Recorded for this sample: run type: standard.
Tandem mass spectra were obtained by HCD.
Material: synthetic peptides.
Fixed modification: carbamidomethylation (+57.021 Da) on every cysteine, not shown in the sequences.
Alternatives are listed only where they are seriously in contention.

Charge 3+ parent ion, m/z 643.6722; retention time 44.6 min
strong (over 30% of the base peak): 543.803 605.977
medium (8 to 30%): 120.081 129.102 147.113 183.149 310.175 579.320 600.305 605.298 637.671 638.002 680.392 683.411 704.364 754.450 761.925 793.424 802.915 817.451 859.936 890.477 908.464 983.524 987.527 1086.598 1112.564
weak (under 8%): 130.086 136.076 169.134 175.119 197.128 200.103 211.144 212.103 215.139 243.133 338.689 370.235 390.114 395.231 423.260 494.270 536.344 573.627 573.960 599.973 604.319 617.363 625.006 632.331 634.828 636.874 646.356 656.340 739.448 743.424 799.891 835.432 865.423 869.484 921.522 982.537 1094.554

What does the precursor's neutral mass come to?
1927.995 Da, which is the difference m/z − 1.00728 multiplied by 3.

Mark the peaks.
ion	m/z
y1 +K	147.113
y5	646.356
y6 +F	793.424
y7 +K	921.522
y10(2+) +NFE	656.340
y13(2+) +GHV	802.915
y14(2+) +N	859.936
y14(3+)	573.627
y15(2+) +P	908.464
y15(3+)	605.977
b2 +LP	211.144
b13(2+)	799.891
y1-18	129.102
y1-17	130.086
a2	183.149
prec-18(3+)	637.671
prec-17(3+)	638.002
imm F	120.081
y14(3+) iso1	573.960

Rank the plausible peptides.
LPNGHVNFEKFWELAK, probability 0.99